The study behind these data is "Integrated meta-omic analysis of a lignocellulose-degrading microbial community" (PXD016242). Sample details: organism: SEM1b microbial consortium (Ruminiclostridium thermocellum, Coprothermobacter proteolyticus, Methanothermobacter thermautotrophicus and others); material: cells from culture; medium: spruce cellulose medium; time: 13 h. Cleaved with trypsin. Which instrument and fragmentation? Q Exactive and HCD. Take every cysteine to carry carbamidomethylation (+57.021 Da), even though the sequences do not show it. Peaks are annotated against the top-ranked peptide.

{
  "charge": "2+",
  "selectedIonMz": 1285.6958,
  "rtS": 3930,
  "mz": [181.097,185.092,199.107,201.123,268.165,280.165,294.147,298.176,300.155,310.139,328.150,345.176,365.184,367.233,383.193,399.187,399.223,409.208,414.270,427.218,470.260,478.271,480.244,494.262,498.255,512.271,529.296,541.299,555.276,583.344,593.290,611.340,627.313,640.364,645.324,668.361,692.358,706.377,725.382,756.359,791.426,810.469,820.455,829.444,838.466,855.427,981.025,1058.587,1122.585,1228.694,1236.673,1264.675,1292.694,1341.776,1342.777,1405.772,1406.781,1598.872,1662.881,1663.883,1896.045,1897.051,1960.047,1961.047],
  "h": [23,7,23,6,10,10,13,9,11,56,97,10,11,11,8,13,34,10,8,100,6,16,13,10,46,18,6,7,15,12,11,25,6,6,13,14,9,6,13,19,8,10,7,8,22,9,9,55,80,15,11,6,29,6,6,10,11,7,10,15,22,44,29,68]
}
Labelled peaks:
- y2, 294.147
- y3, 365.184
- y4, 478.271
- y5, 593.290
- y6, 756.359
- y7, 855.427
- y10, 1122.585
- y12, 1292.694
- y13, 1405.772
- y15, 1662.881
- y18, 1960.047
- b5, 512.271
- b6, 611.340
- y4-CH4SO, 414.270
- y5-CH4SO, 529.296
- y6-CH4SO, 692.358
- y7-CH4SO, 791.426
- y10-CH4SO, 1058.587
- y12-CH4SO, 1228.694
- y13-CH4SO, 1341.776
- y15-CH4SO, 1598.872
- y18-CH4SO, 1896.045
- b5-H2O, 494.262
- b19-NH3, 1961.047
- a6, 583.344
- int GLP, 268.165
- int PSI-H2O, 280.165
- int PSI, 298.176
- int DLA, 300.155
- int PTE-H2O, 310.139
- int PTE, 328.150
- int PGLV, 367.233
- int PTEV, 427.218
- int PSIEQ, 555.276
- int PGLVYD, 645.324
- int PSIEQL, 668.361
- y13-CH4SO 13C, 1342.777
- y13 13C, 1406.781
- y15 13C, 1663.883
- y18-CH4SO 13C, 1897.051
Peptide: AIPTEVPSIEQLGLPGLVYDLAM[Oxidation]K
Chance of being right: 0.99
PTMs: oxidation on M23; Elemental formula: C117H192N26O36S; Monoisotopic mass: 2569.3713 Da; Error: +2.2 ppm; Matched intensity: 75%; Species: Acetivibrio thermocellus; Observed mass: 2569.377 Da